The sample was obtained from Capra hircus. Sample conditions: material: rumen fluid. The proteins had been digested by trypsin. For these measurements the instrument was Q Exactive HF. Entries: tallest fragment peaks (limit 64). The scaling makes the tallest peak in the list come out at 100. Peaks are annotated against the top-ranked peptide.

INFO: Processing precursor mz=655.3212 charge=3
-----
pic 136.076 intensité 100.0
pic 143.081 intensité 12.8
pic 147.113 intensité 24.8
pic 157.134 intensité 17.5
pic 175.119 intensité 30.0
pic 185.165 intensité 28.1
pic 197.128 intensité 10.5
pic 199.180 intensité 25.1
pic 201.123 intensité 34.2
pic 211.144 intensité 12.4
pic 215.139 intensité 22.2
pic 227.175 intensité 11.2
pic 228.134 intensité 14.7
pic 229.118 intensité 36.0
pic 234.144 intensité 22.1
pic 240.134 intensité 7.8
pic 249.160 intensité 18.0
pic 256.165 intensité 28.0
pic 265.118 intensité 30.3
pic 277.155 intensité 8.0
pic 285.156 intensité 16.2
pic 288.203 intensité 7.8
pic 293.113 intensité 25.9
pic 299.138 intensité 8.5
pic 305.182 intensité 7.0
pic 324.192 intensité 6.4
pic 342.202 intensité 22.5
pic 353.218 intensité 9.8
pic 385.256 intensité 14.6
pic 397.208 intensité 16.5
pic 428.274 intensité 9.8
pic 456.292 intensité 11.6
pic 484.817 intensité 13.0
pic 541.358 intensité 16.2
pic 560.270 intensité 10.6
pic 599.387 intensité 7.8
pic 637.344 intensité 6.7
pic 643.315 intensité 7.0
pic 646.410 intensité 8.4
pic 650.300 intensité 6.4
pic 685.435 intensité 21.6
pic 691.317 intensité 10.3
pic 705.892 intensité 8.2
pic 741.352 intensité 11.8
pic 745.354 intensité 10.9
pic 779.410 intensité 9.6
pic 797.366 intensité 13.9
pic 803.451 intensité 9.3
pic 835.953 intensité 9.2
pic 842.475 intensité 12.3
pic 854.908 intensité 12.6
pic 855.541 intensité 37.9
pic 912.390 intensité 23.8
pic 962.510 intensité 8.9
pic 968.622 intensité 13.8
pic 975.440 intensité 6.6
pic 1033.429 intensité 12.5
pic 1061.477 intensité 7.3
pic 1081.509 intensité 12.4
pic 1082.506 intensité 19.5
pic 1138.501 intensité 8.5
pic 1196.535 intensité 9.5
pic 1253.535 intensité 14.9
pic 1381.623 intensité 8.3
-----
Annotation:
136.08	immonium Y
143.08	b2
147.11	y1
234.14	y2
256.17	b3
324.19	int(LVE-H2O)
342.20	int(LVE)
397.21	y3
560.27	y4
691.32	y11 2+
745.35	y6
854.91	y14 2+
975.44	y8
1138.50	y9
1253.54	y10
1381.62	y11
Ranking:
#1 AALVEVKDYTENAYYSK (confidence 90%)
Modifications: none | Calculated mass: 1962.9575 Da | Precursor mass error: -8.0 ppm | Explained intensity: 30% | Bonds covered: 11 of 16 | Neutral mass: 1962.942 Da